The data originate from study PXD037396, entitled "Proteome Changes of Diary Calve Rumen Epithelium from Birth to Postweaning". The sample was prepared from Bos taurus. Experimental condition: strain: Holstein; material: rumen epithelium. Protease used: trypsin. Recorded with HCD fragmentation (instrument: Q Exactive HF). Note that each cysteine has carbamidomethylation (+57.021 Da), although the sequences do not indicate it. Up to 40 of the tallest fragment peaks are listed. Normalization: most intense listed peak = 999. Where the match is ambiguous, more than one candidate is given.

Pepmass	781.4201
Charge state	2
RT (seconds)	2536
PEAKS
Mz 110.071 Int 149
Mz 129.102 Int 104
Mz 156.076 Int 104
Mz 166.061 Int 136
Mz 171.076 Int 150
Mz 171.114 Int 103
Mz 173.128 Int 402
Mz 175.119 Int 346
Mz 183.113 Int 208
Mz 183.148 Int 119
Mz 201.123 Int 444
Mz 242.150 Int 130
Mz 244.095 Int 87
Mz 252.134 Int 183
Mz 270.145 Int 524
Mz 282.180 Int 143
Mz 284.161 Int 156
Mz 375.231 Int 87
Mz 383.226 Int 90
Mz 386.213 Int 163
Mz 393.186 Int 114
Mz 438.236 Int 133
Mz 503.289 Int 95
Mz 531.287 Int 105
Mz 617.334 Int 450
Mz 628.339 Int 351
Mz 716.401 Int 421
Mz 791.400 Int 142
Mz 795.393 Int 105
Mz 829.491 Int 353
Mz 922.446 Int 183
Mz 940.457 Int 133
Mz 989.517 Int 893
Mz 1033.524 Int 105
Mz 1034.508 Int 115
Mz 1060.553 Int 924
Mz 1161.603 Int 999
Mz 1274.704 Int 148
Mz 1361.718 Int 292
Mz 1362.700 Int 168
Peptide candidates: {"VTSLTACLVNQSLR": "99%"}
PTMs: only the fixed ones
Elemental formula: C65H116N20O22S
Theoretical neutral mass: 1560.8294 Da
Precursor mass error: -2.4 ppm
Matched intensity: 66%
Source protein: Thy-1 membrane glycoprotein (THY1, F6QMY2)
Residues: 65-78
Taxon: Bos taurus
Neutral mass: 1560.826 Da
Ions assigned: 175.119 y1 | 375.231 y3 | 503.289 y4 | 617.334 y5 | 716.401 y6 | 829.491 y7 | 989.517 y8 | 1060.553 y9 | 1161.603 y10 | 1274.704 y11 | 1361.718 y12 | 201.123 b2 | 183.113 b2-H2O | 270.145 b3-H2O | 383.226 b4-H2O | 173.128 a2